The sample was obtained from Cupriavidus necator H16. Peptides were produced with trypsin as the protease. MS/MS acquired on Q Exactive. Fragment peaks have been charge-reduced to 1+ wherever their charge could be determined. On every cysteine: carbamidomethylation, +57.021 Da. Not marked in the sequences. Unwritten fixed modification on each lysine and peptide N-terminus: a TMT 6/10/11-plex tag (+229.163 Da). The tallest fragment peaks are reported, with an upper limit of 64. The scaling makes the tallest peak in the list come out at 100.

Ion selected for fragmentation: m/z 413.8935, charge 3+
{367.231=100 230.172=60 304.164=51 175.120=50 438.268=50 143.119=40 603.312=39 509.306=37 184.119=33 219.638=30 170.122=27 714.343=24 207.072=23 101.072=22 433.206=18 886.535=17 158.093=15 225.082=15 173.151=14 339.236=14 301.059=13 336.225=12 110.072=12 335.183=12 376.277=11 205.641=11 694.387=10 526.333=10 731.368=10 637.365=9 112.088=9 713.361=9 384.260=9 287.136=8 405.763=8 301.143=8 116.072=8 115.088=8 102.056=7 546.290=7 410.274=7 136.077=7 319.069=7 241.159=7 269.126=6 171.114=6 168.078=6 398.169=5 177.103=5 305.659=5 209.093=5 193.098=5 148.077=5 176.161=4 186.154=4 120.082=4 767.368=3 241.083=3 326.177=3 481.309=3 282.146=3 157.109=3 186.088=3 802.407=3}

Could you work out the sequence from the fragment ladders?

The precursor has m/z 413.8935 and charge 3+, which gives a neutral mass of 1238.659 Da.

y series (read from the C-terminus; start 19.018, water plus a proton):
y1 175.120: +156.102 = R
y2 304.164: +129.044 = E
y3 433.206: +129.042 = E
y4 546.290: +113.084 = L/I
y5 603.312: +57.022 = G
y6 731.368: +128.056 = Q
y7 802.407: +71.039 = A
What is left from the last y ion to MH+: 437.26 = a mass that would fit A + H, after taking off the terminal +229.16

Reading from the N-terminal end, the b series starts at a proton (1.007):
b1 367.231: +366.224 = H with the terminal +229.16
b2 438.268: +71.037 = A
b3 509.306: +71.038 = A
b4 637.365: +128.059 = Q
b5 694.387: +57.022 = G

Match: HAAQGLEER, calculated mass 1238.657 Da. The ladders do not distinguish L from I.

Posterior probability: 99%
Identified fragments:
  101.072 immonium Q
  102.056 immonium E
  110.072 immonium H
  112.088 immonium R-NH3
  143.119 internal-GL-CO
  157.109 y1-H2O
  158.093 y1-NH3
  171.114 internal-GL
  175.120 y1
  184.119 b1++
  186.088 internal-QG
  219.638 b2++
  230.172 tag ion
  287.136 y2-NH3
  304.164 y2
  339.236 a1
  367.231 b1
  410.274 a2
  433.206 y3
  438.268 b2
  481.309 a3
  509.306 b3
  546.290 y4
  603.312 y5
  637.365 b4
  694.387 b5
  713.361 y6-H2O
  714.343 y6-NH3
  731.368 y6
  802.407 y7